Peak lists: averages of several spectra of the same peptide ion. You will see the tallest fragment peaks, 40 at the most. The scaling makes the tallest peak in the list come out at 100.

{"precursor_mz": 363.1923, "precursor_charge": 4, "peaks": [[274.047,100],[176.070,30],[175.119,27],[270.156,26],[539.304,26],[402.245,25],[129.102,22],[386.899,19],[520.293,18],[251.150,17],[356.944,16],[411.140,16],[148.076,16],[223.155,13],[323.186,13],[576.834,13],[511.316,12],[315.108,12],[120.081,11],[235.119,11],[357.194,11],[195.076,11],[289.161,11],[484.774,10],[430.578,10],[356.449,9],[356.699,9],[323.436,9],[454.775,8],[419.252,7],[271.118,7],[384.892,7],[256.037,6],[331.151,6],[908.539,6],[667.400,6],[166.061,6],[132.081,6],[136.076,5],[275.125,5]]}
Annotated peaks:
175.12,y1
270.16,y4 2+
539.30,y4
402.25,y3
511.32,y9 2+
195.08,b2-NH3
289.16,y2
454.78,y8 2+
419.25,y7 2+
908.54,y8
667.40,y5
Top hit: NPH(ph)LAGIKHLNR, 99%
Modified residues: phosphorylation on H3
Molecular formula: C60H101N22O18P
Calculated monoisotopic mass: 1448.7402 Da
Intensity explained: 28%
Cleavages seen: 8 of 11
From protein: Aminodeoxychorismate lyase (pabC, P28305)
Protein positions: 133-144
Protein's organism: Escherichia coli

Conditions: Organism: Escherichia coli. For these spectra the fragmentation method was HCD.